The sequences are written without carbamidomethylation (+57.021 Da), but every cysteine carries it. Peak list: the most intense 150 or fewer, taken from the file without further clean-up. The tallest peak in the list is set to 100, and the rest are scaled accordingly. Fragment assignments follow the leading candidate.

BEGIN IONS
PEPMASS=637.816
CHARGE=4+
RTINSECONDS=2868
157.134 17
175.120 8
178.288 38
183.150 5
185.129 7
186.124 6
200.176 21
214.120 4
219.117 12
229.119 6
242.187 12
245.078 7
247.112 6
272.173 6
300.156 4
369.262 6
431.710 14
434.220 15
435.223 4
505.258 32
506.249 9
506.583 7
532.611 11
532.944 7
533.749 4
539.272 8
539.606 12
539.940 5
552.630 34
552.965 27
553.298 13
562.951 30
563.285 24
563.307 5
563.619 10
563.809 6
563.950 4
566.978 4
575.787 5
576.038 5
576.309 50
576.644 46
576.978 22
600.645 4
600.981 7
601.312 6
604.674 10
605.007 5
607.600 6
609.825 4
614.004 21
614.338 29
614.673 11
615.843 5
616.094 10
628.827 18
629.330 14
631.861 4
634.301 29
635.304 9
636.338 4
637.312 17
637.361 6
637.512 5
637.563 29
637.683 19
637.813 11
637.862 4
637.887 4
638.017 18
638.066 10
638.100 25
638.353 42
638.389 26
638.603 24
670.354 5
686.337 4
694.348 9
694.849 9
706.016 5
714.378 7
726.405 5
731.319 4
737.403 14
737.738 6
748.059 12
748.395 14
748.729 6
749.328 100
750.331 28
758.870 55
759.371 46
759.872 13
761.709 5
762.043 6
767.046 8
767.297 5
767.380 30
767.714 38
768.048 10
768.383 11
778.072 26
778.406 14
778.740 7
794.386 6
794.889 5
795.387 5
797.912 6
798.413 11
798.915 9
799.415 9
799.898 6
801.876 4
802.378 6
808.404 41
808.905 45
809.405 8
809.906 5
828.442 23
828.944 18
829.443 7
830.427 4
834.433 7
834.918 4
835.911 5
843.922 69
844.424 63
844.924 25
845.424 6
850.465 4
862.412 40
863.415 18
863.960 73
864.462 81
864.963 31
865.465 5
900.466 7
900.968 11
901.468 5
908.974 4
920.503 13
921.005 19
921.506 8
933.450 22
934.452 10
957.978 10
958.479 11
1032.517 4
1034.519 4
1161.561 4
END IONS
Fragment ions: 175.120 is y1+ +R | 434.220 is y3+ +CV | 505.258 is y4+ +A | 634.301 is y5+ +E | 749.328 is y6+ +D | 862.412 is y7+ +I | 431.710 is y7++ | 933.450 is y8+ +A | 1032.517 is y9+ +V | 1161.561 is y10+ +E | 369.262 is b3+ +RVI | 670.354 is b6+ +EGD | 563.307 is b10++ | 628.827 is b11++ +M | 694.348 is b12++ +M | 758.870 is b13++ +E | 506.249 is b13+++ | 808.404 is b14++ +V | 539.272 is b14+++ | 843.922 is b15++ +A | 562.951 is b15+++ | 900.466 is b16++ +I | 600.645 is b16+++ | 957.978 is b17++ +D | 731.319 is y6-H2O+ | 799.898 is b14-NH3++ | 834.918 is b15-H2O++ | 637.813 is prec++++ | 157.134 is int(AI-CO) | 185.129 is int(AI) | 186.124 is int(NV-CO) | 214.120 is int(NV) | 229.119 is int(EV) | 245.078 is int(DE) | 300.156 is int(IEG) | 435.223 is y3+ iso1 | 506.583 is b13+++ iso1 | 539.606 is b14+++ iso1 | 539.940 is b14+++ iso2 | 563.285 is b15+++ iso1 | 563.619 is b15+++ iso2 | 563.809 is b10++ iso1 | 563.950 is b15+++ iso3 | 600.981 is b16+++ iso1 | 601.312 is b16+++ iso2 | 629.330 is b11++ iso1 | 635.304 is y5+ iso1 | 694.849 is b12++ iso1 | 750.331 is y6+ iso1 | 759.371 is b13++ iso1 | 759.872 is b13++ iso2 | 808.905 is b14++ iso1 | 809.405 is b14++ iso2 | 809.906 is b14++ iso3 | 844.424 is b15++ iso1 | 844.924 is b15++ iso2 | 845.424 is b15++ iso3 | 863.415 is y7+ iso1 | 900.968 is b16++ iso1 | 901.468 is b16++ iso2 | 934.452 is y8+ iso1 | 958.479 is b17++ iso1
Possible identities:
#1 RVIEGDKNVNMMEVAIDEACVR | 0.99
Formula: C104H178N32O36S3
Calculated mass: 2547.2244 Da
Share of listed intensity explained: 45%
Organism: Escherichia coli
Observed mass: 2547.235 Da

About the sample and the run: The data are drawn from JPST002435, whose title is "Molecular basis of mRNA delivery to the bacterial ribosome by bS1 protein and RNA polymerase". Sample: Escherichia coli. Experimental condition: fraction: peptide SEC fraction 7. Proteins were proteolysed with trypsin. These are HCD spectra acquired on Orbitrap Fusion Lumos.